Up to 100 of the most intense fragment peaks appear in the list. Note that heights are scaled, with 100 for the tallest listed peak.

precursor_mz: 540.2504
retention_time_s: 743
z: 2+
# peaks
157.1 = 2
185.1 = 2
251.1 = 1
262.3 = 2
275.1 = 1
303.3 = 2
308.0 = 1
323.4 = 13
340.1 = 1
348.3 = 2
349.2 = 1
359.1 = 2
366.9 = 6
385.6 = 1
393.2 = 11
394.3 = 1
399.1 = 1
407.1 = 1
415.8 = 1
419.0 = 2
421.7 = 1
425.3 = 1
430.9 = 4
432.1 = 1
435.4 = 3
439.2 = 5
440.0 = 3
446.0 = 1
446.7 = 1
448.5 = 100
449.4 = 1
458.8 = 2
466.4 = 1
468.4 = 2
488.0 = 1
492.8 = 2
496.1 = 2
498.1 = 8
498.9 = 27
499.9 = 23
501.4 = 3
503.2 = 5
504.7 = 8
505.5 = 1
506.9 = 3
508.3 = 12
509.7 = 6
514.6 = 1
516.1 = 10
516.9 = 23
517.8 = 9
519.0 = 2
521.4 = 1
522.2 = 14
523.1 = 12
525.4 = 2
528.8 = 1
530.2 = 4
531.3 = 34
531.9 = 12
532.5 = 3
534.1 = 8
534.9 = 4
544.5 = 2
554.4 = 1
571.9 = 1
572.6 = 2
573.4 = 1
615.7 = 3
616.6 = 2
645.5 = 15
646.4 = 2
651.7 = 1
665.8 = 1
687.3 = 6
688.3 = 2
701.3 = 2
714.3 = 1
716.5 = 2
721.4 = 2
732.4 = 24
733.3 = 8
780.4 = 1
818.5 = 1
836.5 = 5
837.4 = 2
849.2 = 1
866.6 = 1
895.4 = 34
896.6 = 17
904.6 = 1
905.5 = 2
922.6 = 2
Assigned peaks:
- y3+ +MSR, 393.2
- y4+ +D, 508.3
- y5+ +H, 645.5
- y5++, 323.4
- y6+ +S, 732.4
- y6++, 366.9
- y7+ +Y, 895.4
- y7++, 448.5
- b2+ +AI, 185.1
- b3+ +Y, 348.3
- b4+ +S, 435.4
- b6+ +HD, 687.3
- b8+ +MS, 905.5
- precursor-H2O++, 531.3
- y3+ 13C, 394.3
- y5+ 13C, 646.4
- b6+ 13C, 688.3
- y6+ 13C, 733.3
- y7+ 13C, 896.6
Match: AIYSHDMSR (very high, 99%)
Formula: C45H70N14O15S | Monoisotopic mass: 1078.4866 Da | Error: -0.3 ppm | Bonds covered: 6 of 8 | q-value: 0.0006 | Residues the ladder does not order: A1-I2, M7-S8

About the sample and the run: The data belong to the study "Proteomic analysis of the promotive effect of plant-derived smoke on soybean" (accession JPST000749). Recorded for this sample: organism: Glycine max (soybean). Proteolysis: trypsin. Mass spectrometer used: LTQ Orbitrap. Fragment m/z values are accurate only to about 0.5.